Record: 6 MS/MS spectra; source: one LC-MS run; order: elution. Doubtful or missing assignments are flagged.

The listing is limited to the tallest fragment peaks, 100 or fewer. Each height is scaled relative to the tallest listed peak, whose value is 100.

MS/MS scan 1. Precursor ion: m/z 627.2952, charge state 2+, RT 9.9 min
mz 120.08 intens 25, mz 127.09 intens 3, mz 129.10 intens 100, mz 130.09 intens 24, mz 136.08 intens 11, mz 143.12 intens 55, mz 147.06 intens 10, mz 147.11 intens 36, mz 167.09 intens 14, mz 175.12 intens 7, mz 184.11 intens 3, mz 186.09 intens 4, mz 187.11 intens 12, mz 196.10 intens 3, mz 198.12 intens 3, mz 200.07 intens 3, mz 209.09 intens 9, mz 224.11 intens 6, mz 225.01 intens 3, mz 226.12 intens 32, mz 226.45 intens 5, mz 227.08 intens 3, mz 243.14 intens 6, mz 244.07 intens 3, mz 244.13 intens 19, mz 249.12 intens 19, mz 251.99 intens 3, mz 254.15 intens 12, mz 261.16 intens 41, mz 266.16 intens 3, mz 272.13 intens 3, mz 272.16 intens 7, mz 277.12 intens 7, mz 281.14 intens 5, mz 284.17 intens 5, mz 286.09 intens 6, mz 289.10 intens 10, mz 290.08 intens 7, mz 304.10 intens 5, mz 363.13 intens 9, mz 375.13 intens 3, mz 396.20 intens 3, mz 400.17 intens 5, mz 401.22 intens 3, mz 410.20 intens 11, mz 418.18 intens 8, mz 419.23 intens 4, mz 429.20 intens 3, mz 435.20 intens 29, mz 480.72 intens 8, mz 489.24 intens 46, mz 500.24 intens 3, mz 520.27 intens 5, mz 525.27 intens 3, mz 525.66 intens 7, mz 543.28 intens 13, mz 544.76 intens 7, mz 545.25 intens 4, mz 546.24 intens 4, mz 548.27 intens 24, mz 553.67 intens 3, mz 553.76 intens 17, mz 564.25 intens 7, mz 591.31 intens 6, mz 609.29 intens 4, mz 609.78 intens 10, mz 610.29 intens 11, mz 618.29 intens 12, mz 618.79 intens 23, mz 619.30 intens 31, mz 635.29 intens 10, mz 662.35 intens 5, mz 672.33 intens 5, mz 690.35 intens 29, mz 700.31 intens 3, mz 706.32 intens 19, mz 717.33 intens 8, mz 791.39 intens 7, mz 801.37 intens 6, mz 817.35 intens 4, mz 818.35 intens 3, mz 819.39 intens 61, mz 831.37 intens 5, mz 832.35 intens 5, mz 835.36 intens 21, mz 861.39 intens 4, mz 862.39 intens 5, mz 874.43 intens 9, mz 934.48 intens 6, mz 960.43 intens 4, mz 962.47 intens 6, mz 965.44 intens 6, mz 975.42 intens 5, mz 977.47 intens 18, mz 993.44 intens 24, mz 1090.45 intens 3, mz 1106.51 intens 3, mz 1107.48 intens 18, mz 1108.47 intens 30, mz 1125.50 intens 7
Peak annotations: 147.11: y1 | 261.16: y2 | 977.47: y8 | 489.24: y8 2+ | 1106.51: y9 | 553.76: y9 2+ | 277.12: b2 | 862.39: b7 | 993.44: b8 | 1107.48: b9 | 129.10: y1-H2O | 130.09: y1-NH3 | 243.14: y2-H2O | 244.13: y2-NH3 | 831.37: y7-H2O | 832.35: y7-NH3 | 480.72: y8-NH3 2+ | 544.76: y9-H2O 2+ | 545.25: y9-NH3 2+ | 975.42: b8-H2O | 1090.45: b9-NH3 | 249.12: a2 | 965.44: a8 | 618.29: precursor-H2O 2+ | 618.79: precursor-NH3 2+ | 375.13: EMN internal | 120.08: imm. F
Ranked matches:
#1 FEKE[Carbamidomethyl]AAEMNK (30%)
#2 FEKEAAE[Carbamidomethyl]MNK (25%)
The site of the modification is ambiguous.

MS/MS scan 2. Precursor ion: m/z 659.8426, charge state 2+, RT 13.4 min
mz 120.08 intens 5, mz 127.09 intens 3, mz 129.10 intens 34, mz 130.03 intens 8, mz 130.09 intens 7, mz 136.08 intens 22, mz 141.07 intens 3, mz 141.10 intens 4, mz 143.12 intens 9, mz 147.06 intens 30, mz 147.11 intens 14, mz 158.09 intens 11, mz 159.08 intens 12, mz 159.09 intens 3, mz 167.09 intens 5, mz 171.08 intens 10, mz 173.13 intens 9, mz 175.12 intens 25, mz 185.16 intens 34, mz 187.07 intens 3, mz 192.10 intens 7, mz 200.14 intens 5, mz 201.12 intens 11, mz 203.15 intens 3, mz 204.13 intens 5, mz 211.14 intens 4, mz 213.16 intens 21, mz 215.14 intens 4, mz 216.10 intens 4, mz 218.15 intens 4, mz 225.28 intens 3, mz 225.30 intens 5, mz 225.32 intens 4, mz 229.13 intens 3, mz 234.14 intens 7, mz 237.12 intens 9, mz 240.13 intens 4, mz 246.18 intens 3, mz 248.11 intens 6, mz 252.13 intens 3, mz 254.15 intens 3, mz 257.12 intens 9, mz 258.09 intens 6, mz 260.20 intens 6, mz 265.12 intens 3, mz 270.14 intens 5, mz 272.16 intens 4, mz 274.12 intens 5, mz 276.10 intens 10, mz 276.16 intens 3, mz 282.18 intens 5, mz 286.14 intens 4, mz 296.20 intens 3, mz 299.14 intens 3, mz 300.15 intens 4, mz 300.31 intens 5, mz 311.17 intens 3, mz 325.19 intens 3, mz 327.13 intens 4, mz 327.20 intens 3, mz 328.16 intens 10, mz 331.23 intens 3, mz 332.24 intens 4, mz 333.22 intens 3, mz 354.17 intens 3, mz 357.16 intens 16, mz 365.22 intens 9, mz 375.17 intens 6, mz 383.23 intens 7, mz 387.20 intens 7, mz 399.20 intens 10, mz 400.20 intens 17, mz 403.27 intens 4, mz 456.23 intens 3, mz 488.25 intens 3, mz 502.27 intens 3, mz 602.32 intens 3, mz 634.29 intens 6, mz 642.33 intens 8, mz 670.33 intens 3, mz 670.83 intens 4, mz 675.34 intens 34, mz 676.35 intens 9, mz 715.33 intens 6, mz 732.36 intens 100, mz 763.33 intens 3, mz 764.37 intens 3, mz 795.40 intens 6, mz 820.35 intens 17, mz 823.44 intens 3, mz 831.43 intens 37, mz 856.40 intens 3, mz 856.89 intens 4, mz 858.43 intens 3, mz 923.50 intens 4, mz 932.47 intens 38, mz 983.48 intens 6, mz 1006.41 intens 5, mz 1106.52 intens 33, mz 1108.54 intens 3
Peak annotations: 175.12: y1 | 675.34: y6 | 732.36: y7 | 831.43: y8 | 932.47: y9 | 1106.52: y10 | 213.16: b2 | 387.20: b3 | 488.25: b4 | 158.09: y1-NH3 | 715.33: y7-NH3 | 185.16: a2 | 254.15: VGP internal | 286.14: PST internal | 357.16: VC[Propionamide]T-H2O internal | 375.17: VC[Propionamide]T internal
Ranked matches:
#1 IVC[Propionamide]TVGPSTNTR (90%)

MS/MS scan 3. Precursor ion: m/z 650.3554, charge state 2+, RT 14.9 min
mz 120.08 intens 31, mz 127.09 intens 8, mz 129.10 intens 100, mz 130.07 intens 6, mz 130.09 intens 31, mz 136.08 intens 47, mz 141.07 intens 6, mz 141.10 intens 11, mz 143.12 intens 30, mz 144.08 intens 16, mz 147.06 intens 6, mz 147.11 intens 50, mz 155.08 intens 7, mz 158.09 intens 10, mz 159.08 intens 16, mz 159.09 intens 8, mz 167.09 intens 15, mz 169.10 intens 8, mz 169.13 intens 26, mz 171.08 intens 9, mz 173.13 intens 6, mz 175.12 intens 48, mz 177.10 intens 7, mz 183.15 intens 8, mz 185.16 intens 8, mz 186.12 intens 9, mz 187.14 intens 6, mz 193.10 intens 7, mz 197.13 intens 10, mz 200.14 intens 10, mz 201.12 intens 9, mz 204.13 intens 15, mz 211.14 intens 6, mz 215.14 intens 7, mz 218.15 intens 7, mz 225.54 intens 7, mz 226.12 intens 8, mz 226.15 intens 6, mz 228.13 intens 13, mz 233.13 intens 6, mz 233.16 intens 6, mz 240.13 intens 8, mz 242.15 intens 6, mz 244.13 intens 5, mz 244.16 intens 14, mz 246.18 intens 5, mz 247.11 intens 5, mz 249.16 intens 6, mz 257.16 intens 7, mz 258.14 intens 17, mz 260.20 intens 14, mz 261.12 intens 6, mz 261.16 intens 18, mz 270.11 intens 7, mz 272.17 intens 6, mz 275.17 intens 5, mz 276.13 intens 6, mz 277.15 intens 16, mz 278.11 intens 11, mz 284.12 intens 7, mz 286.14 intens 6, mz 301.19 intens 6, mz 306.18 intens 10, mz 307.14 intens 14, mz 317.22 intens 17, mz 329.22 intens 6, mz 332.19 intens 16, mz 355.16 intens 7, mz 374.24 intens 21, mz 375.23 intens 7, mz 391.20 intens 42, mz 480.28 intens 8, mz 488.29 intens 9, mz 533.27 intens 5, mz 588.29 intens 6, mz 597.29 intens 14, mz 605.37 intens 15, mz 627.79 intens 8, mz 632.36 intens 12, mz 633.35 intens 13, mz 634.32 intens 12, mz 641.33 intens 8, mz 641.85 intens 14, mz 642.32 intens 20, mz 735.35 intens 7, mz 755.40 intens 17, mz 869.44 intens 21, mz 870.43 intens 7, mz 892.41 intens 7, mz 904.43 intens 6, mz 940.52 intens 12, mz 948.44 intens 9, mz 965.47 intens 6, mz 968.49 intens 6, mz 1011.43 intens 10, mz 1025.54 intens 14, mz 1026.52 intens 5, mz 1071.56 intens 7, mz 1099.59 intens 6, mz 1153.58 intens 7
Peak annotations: 147.11: y1 | 275.17: y2 | 332.19: y3 | 642.32: b5 | 755.40: b6 | 869.44: b7 | 1025.54: b9 | 1153.58: b10 | 129.10: y1-H2O | 130.09: y1-NH3 | 257.16: y2-H2O | 258.14: y2-NH3
Ranked matches:
#1 RAD[Carbamidomethyl]ELINVGQK (25%)
#2 RADE[Carbamidomethyl]LINVGQK (25%)
#3 [Carbamidomethyl]-RADELINVGQK (20%)
The site of the modification is ambiguous.

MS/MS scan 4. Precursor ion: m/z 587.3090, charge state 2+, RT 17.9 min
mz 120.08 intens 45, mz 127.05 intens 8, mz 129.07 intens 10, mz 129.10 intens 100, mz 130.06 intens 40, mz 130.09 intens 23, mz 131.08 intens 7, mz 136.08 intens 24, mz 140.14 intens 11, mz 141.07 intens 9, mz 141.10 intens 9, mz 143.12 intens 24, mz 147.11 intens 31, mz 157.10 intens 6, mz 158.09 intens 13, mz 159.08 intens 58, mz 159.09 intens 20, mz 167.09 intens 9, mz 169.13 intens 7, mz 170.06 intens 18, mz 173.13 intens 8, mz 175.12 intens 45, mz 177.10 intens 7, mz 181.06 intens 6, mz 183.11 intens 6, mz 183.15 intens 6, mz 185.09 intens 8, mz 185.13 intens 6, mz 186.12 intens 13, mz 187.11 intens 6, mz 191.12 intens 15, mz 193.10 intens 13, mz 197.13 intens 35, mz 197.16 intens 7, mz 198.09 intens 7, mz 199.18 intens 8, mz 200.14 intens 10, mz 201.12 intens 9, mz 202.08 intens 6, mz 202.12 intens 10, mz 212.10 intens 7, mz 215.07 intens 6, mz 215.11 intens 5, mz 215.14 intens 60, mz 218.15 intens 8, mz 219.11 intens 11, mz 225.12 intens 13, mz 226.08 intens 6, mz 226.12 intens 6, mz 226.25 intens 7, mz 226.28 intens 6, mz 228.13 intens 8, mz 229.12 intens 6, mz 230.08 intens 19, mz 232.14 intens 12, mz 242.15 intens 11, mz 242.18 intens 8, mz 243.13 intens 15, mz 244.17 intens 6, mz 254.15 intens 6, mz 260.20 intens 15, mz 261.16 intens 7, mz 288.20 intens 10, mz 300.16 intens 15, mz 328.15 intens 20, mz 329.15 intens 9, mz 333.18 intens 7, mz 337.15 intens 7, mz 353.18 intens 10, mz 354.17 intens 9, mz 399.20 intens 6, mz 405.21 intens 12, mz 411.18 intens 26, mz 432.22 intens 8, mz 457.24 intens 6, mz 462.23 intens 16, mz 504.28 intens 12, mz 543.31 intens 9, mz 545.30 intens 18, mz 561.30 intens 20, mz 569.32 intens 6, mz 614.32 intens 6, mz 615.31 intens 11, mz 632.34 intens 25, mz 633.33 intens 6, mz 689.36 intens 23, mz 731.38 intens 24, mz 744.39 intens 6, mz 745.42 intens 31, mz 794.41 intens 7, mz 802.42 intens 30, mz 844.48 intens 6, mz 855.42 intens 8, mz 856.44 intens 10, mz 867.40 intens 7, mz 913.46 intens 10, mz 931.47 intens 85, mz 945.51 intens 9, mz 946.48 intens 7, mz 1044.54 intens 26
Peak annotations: 175.12: y1 | 405.21: y3 | 504.28: y4 | 632.34: y5 | 745.42: y6 | 243.13: b2 | 158.09: y1-NH3 | 614.32: y5-H2O | 615.31: y5-NH3 | 913.46: y7-H2O | 457.24: y7-H2O 2+ | 225.12: b2-H2O | 411.18: b3-H2O | 215.14: a2
Ranked matches:
#1 EIE[Carbamidomethyl]LQVTER (75%)

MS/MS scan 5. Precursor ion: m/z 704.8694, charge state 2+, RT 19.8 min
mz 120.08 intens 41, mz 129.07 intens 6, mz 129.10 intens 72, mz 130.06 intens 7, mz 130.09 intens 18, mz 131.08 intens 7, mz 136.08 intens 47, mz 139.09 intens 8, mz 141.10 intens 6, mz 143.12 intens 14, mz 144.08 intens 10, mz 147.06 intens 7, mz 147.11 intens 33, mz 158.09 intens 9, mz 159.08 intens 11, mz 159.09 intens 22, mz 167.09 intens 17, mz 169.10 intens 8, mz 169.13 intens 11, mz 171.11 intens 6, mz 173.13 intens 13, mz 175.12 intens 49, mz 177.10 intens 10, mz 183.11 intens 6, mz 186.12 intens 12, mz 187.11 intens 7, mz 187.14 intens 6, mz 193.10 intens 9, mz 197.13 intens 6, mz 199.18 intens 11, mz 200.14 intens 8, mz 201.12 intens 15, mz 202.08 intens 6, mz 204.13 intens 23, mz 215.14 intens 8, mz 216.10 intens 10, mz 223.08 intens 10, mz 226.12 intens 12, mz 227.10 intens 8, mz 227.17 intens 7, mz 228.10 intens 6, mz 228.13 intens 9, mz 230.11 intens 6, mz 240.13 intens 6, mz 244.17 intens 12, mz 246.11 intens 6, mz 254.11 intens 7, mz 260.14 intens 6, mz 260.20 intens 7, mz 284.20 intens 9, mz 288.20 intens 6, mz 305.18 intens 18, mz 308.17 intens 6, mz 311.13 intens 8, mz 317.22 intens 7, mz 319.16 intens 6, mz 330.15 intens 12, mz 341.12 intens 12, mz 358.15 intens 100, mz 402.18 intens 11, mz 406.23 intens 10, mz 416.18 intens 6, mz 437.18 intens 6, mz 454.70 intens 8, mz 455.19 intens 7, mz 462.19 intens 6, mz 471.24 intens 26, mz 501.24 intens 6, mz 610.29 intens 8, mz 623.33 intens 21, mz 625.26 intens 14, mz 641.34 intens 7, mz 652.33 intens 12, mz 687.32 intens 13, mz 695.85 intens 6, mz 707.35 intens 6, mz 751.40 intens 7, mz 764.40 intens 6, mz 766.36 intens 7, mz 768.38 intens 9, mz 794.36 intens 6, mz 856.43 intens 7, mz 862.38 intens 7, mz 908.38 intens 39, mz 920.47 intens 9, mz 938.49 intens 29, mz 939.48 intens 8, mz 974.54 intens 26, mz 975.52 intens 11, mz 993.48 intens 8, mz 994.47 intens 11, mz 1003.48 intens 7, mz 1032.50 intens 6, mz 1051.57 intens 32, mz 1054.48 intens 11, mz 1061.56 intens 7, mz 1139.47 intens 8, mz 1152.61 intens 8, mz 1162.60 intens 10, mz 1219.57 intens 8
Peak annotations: 147.11: y1 | 204.13: y2 | 305.18: y3 | 406.23: y4 | 768.38: y7 | 938.49: y9 | 1051.57: y10 | 623.33: y11 2+ | 358.15: b2 | 471.24: b3 | 641.34: b5 | 856.43: b7 | 1003.48: b8 | 129.10: y1-H2O | 130.09: y1-NH3 | 186.12: y2-H2O | 187.11: y2-NH3 | 330.15: a2 | 284.20: LGL internal | 120.08: imm. F | 136.08: imm. Y
Ranked matches:
#1 YH[Carbamidomethyl]LGLTNFTTGK (35%)

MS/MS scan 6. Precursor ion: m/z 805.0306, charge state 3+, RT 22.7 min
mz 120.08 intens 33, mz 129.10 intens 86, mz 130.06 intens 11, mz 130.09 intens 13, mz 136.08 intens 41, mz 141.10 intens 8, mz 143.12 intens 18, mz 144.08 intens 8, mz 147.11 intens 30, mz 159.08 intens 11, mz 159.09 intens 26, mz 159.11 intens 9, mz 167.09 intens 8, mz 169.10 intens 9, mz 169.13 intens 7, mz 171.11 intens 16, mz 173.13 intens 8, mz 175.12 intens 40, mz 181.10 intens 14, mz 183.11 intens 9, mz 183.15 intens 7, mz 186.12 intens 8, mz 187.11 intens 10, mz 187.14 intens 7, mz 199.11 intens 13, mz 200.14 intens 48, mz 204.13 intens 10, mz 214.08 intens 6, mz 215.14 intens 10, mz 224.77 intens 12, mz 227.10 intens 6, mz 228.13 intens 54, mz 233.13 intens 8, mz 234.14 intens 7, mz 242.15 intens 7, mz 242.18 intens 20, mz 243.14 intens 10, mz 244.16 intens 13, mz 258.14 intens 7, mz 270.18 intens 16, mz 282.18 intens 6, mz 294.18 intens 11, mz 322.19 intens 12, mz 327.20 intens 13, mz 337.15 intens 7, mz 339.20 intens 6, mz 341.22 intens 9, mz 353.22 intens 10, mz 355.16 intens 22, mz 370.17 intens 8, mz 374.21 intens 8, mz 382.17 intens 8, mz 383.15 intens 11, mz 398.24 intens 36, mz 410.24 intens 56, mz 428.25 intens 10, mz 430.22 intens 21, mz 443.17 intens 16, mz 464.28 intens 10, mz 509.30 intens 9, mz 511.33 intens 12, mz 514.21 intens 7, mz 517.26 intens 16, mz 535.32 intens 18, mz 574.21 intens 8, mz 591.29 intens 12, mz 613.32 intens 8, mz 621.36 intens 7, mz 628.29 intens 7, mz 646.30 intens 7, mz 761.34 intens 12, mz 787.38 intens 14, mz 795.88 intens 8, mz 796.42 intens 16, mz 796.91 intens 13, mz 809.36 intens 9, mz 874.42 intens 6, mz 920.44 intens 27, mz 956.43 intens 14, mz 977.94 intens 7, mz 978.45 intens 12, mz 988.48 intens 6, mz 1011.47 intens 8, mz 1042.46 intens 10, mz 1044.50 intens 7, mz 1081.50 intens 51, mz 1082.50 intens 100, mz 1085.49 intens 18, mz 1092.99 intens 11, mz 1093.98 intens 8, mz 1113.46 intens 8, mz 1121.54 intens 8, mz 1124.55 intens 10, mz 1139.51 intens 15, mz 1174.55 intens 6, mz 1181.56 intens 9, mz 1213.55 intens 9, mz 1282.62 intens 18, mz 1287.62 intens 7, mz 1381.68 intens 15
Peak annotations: 147.11: y1 | 167.09: y2 2+ | 430.22: y3 | 517.26: y4 | 646.30: y5 | 809.36: y6 | 956.43: y7 | 1085.49: y8 | 1213.55: y9 | 920.44: y15 2+ | 977.94: y16 2+ | 1042.46: y17 2+ | 1092.99: y18 2+ | 761.34: y19 3+ | 574.21: b5 | 129.10: y1-H2O | 130.09: y1-NH3 | 628.29: y5-H2O | 120.08: imm. F | 136.08: imm. Y | 978.45: y16 2+ M+1
Ranked matches:
#1 MPTEDPTDEALKEFYESPE[Carbamidomethyl]K (60%)

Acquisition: Organism of origin: Arabidopsis thaliana. Conditions of this sample: material: anthers; time: flower stage 12-15; extract: immunoprecipitate. Digestion protease: trypsin. The spectra come from LTQ, and fragmentation was by HCD.